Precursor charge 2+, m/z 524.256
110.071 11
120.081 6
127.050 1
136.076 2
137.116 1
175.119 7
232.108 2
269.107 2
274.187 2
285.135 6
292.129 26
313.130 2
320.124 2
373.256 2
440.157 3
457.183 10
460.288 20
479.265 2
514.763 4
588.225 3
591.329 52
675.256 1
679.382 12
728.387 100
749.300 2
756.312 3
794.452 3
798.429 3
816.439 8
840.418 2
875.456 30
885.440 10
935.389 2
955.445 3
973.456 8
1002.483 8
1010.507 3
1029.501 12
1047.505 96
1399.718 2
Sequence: [Carbamidomethyl]-DFHMSVVR
Confidence: leaning, 70%
Alternatives: D[Carbamidomethyl]FHMSVVR - doubtful, 20%
Protein match: Programmed cell death protein 1 (PDCD1, Q15116) | Neutral mass: 1046.497 Da
Explained peaks for the first candidate: y6 at 728.387; precursor at 1047.505; y5 at 591.329; y7 at 875.456; a2 at 292.129; y4 at 460.288; Imm-H at 110.071; b3 at 457.183; y1 at 175.119; Imm-F at 120.081; internal FH at 285.135; b6-H2O at 756.312; b4 at 588.225; b2 at 320.124; y3 at 373.256; internal HM at 269.107; y2 at 274.187; b5 at 675.256

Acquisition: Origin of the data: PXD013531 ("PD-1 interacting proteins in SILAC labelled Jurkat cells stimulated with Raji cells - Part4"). This one is from Homo sapiens. Sample details: strain: Jurkat T cells with heavy-labelled Raji B cells; material: PD-1-OST affinity-purified complexes from cell lysate; extract: Strep-Tactin affinity purification. Peptides were generated by digestion with trypsin. Instrument | Orbitrap Fusion Lumos. Fragments with a clear isotope pattern were recalculated as singly charged ions.